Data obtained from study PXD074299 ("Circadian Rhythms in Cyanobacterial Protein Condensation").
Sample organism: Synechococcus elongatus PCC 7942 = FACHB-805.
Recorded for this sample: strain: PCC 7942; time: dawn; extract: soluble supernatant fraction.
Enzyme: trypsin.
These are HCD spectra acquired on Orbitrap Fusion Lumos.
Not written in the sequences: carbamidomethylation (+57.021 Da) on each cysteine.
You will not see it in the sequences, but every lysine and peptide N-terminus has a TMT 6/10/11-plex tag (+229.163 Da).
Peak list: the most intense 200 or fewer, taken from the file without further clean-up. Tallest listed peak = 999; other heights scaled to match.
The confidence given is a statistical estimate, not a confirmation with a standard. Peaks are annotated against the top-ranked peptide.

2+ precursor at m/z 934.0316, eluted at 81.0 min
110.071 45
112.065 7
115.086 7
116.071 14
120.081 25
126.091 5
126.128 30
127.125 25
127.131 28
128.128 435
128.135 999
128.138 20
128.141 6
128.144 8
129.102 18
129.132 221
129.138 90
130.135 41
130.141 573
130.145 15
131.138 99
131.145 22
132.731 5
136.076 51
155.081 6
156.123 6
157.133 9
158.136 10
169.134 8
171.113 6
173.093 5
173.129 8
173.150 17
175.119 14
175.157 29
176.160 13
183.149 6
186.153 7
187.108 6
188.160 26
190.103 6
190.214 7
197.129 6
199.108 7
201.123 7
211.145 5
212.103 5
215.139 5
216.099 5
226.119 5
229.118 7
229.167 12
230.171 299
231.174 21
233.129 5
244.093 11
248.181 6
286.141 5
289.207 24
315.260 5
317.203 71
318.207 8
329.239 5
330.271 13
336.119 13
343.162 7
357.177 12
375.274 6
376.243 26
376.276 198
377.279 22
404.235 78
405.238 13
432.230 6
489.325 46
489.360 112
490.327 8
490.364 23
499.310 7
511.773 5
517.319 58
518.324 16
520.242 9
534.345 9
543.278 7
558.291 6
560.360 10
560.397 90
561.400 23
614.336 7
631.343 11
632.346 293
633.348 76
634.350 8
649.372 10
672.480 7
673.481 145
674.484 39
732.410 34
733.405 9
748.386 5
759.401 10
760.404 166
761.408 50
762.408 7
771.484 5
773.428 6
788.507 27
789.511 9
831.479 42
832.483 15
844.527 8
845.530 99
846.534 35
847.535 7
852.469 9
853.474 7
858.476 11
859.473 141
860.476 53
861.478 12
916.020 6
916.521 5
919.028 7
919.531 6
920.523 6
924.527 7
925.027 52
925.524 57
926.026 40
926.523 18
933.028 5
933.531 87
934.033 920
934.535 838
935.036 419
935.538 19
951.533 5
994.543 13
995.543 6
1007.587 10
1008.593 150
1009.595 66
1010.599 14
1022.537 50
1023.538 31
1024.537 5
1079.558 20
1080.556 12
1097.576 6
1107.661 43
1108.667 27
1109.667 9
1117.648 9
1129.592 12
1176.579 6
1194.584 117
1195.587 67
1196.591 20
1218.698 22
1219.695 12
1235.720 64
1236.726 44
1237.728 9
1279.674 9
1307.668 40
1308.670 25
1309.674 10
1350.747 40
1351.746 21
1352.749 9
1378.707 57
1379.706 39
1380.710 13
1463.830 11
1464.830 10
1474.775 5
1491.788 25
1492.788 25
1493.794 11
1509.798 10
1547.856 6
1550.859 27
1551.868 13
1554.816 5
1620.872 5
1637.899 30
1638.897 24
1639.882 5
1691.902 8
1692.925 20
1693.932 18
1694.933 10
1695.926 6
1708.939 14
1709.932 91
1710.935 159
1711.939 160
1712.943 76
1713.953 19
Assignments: 376.276 y1 +K | 489.360 y2 +L | 560.397 y3 +A | 673.481 y4 +L | 788.507 y5 +D | 845.530 y6 +G | 1008.593 y7 +Y | 1107.661 y8 +V | 1235.720 y9 +Q | 1350.747 y10 +D | 1463.830 y11 +L | 1550.859 y12 +S | 317.203 b1 +S | 404.235 b2 +S | 517.319 b3 +L | 632.346 b4 +D | 760.404 b5 +Q | 859.473 b6 +V | 1022.537 b7 +Y | 1079.558 b8 +G | 1194.584 b9 +D | 1307.668 b10 +L | 1378.707 b11 +A | 1491.788 b12 +L | 771.484 y5-NH3 | 1218.698 y9-NH3 | 499.310 b3-H2O | 614.336 b4-H2O | 1176.579 b9-H2O | 1474.775 b12-NH3 | 289.207 a1 | 376.243 a2 | 489.325 a3 | 732.410 a5 | 831.479 a6 | 994.543 a7 | 1279.674 a10 | 925.027 precursor-H2O++ | 934.033 precursor++ | 173.129 SL-CO internal | 201.123 SL internal | 216.099 DQ-CO internal | 229.118 LD internal | 244.093 DQ internal | 286.141 GDL internal | 336.119 YGD internal | 343.162 DQV internal | 357.177 LDQ internal | 136.076 imm Y | 230.171 intact tag | 126.128 tag reporter | 127.125 tag reporter | 127.131 tag reporter | 128.128 tag reporter | 128.135 tag reporter | 128.138 tag reporter | 128.141 tag reporter | 129.132 tag reporter | 129.138 tag reporter | 130.135 tag reporter | 130.141 tag reporter | 130.145 tag reporter | 131.138 tag reporter | 131.145 tag reporter | 231.174 intact tag isotope | 318.207 b1 isotope | 377.279 y1 isotope | 405.238 b2 isotope | 490.327 a3 isotope | 490.364 y2 isotope | 518.324 b3 isotope | 561.400 y3 isotope | 633.348 b4 isotope | 634.350 b4 2nd isotope | 674.484 y4 isotope | 733.405 a5 isotope | 761.408 b5 isotope | 762.408 b5 2nd isotope | 789.511 y5 isotope | 832.483 a6 isotope | 846.534 y6 isotope | 847.535 y6 2nd isotope | 860.476 b6 isotope | 861.478 b6 2nd isotope | 925.524 precursor-H2O++ isotope | 926.026 precursor-H2O++ 2nd isotope | 926.523 precursor-H2O++ 3rd isotope | 934.535 precursor++ isotope | 935.036 precursor++ 2nd isotope | 935.538 precursor++ 3rd isotope | 995.543 a7 isotope | 1009.595 y7 isotope | 1010.599 y7 2nd isotope | 1023.538 b7 isotope | 1024.537 b7 2nd isotope | 1080.556 b8 isotope | 1108.667 y8 isotope | 1109.667 y8 2nd isotope | 1195.587 b9 isotope | 1196.591 b9 2nd isotope | 1219.695 y9-NH3 isotope | 1236.726 y9 isotope | 1237.728 y9 2nd isotope | 1308.670 b10 isotope | 1309.674 b10 2nd isotope | 1351.746 y10 isotope | 1352.749 y10 2nd isotope | 1379.706 b11 isotope | 1380.710 b11 2nd isotope | 1464.830 y11 isotope | 1492.788 b12 isotope | 1493.794 b12 2nd isotope | 1551.868 y12 isotope
Candidate: SSLDQVYGDLALK
Reliability: 99%
PTMs: only the fixed ones
Calculated mass: 1866.0504 Da
Intensity explained: 86%
Cleavages seen: 12 of 12
Protein's organism: Synechococcus elongatus
Measured neutral mass: 1866.049 Da
Specificity: one end was not made by the enzyme
Order not shown by the fragments: none